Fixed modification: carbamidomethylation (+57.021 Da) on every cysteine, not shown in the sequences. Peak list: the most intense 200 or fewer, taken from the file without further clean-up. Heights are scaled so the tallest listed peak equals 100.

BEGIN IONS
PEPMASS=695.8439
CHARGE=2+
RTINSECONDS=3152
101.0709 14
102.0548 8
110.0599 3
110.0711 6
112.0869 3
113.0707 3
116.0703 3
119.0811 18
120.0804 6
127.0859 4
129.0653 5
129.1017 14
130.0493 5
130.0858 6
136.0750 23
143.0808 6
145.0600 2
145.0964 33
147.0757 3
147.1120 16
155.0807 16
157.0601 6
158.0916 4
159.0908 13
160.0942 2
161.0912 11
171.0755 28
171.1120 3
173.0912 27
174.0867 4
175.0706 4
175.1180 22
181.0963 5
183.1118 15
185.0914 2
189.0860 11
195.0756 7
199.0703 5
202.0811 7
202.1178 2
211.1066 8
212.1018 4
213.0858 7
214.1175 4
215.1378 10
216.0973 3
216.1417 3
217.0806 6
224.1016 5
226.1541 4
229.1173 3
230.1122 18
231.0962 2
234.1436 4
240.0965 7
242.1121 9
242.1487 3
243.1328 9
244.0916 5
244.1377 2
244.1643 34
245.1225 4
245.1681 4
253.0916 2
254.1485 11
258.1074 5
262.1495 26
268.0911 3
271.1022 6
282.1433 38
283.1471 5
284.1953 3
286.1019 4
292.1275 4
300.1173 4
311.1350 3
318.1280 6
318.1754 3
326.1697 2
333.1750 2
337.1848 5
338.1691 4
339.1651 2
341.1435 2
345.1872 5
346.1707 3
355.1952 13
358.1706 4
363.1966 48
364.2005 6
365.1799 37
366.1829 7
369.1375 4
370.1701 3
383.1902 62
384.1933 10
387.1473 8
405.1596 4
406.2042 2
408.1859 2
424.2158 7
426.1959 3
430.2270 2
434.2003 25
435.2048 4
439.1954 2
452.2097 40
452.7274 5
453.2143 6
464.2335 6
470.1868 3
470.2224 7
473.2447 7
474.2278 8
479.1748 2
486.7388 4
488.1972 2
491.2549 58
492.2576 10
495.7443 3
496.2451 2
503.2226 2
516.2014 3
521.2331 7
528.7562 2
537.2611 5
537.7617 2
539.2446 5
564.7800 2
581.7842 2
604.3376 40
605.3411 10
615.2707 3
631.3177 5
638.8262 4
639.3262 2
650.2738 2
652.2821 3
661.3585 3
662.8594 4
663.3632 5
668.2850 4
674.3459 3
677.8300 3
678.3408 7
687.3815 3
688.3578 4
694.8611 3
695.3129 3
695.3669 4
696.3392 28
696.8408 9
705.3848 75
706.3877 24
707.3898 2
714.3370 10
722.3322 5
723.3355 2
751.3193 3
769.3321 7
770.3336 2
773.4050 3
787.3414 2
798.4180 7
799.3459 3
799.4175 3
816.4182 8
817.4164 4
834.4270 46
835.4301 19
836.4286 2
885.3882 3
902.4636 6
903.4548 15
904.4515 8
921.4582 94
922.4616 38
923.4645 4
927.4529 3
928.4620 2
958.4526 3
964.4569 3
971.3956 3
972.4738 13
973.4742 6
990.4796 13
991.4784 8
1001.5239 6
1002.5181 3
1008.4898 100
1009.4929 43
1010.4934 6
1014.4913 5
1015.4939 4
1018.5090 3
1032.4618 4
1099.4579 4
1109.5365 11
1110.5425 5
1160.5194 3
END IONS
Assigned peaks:
101.0709,Imm-Q
102.0548,Imm-E
112.0869,Imm-R-NH3
145.0964,internal AT-CO
147.0757,internal SS-CO
155.0807,internal AT-H2O
157.0601,internal SS-H2O
158.0916,y1-NH3
161.0912,internal TS-CO
171.0755,internal TS-H2O
171.1120,internal VA
173.0912,internal AT
175.0706,internal SS
175.1180,y1
183.1118,a2
189.0860,internal TS
199.0703,internal SE-H2O
211.1066,b2
213.0858,internal ET-H2O
215.1378,internal TL
216.1417,internal TL iso1
217.0806,internal SE
231.0962,internal ET
242.1487,internal LQ
244.1377,y2-H2O
245.1225,y2-NH3
254.1485,a3
262.1495,y2
282.1433,b3
283.1471,b3 iso1
300.1173,internal SET-H2O
318.1280,internal SET
345.1872,y3-H2O
346.1707,y3-NH3
355.1952,a4
363.1966,y3
364.2005,y3 iso1
365.1799,b4-H2O
366.1829,b4-H2O iso1
383.1902,b4
384.1933,b4 iso1
405.1596,internal TSSE
452.2097,b5-H2O
453.2143,b5-H2O iso1
470.2224,b5
473.2447,y4-H2O
474.2278,y4-NH3
491.2549,y4
492.2576,y4 iso1
495.7443,y9-H2O++
496.2451,y9-H2O++ iso1
539.2446,b6-H2O
581.7842,y11-H2O++
604.3376,y5
605.3411,y5 iso1
631.3177,y12-H2O++
668.2850,b7-H2O
687.3815,y6-H2O
688.3578,y6-NH3
705.3848,y6
706.3877,y6 iso1
707.3898,y6 iso2
769.3321,b8-H2O
770.3336,b8-H2O iso1
787.3414,b8
816.4182,y7-H2O
817.4164,y7-H2O iso1
834.4270,y7
835.4301,y7 iso1
836.4286,y7 iso2
903.4548,y8-H2O
904.4515,y8-H2O iso1
921.4582,y8
922.4616,y8 iso1
923.4645,y8 iso2
990.4796,y9-H2O
991.4784,y9-H2O iso1
1008.4898,y9
1009.4929,y9 iso1
1010.4934,y9 iso2
1109.5365,y10
1110.5425,y10 iso1
Top hit: [Gln->pyro-Glu]-QVATSSETLQTSR
Chance of being right: 99%
Lower-ranked matches: -
Modifications: cyclisation to pyroglutamate on the N-terminus | Elemental formula: C56H95N17O24 | Calculated mass: 1389.6736 Da | Precursor error: -0.2 ppm | Explained intensity: 67% | Protein match: Keratin 97 (LOC115578798, A0A671TRP5) | Location: 269-281 | Order not fixed by the main ion series: Q1-V2
Further peaks fit a co-eluting peptide: TQQFYYEADPK, charge 2, m/z 695.32; its peaks: y1 147.1120, b2 230.1122, y2 244.1643, b3 358.1706, y4 430.2270, y6 722.3322, y7 885.3882, y8 1032.4618, y9 1160.5194

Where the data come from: The origin of the sample is Sparus aurata. Proteins were subjected to digestion with trypsin. Mass spectrometer used: Q Exactive.